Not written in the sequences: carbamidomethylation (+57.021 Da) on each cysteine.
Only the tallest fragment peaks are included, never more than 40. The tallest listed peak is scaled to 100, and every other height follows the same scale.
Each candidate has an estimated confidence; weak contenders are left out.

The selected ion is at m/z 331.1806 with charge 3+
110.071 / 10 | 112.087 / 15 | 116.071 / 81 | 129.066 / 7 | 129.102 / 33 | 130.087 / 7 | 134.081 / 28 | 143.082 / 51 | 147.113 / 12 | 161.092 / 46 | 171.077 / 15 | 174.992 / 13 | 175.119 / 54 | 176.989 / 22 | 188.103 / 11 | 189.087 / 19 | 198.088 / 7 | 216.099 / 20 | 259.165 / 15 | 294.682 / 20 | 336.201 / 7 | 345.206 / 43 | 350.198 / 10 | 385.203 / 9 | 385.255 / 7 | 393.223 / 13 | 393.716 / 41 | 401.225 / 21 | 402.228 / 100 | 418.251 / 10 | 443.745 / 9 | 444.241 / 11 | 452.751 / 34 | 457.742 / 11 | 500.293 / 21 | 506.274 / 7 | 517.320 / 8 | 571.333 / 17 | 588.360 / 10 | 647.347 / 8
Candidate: STNTAVSRR (prob. 99%)
Molecular formula: C38H70N16O15
Theoretical neutral mass: 990.5207 Da
Precursor error: -0.7 ppm
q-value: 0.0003
Observed mass: 990.520 Da
Ions assigned: Imm-R-NH3 112.087; a2 161.092; b2-H2O 171.077; y1 175.119; internal TN-CO 188.103; b2 189.087; internal TN-H2O 198.088; internal TN 216.099; y4++ 259.165; y5++ 294.682; y6-H2O++ 336.201; y6++ 345.206; y7-H2O++ 393.223; y7-NH3++ 393.716; y3-NH3 401.225; y7++ 402.228; y3 418.251; y8-H2O++ 443.745; y8-NH3++ 444.241; y8++ 452.751; y4-NH3 500.293; y4 517.320; y5-NH3 571.333; y5 588.360

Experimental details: The study's record names Homo sapiens and Mus musculus. The sample: strain: SH-SY5Y; material: SH-SY5Y cells differentiated into neurons; genotype: SACS knockout; treatment: anti-sacsin immunoprecipitation; extract: sacsin immunoprecipitation eluate; method: Q Exactive HF. Digestion of the proteins employed trypsin. The data were collected using HCD fragmentation.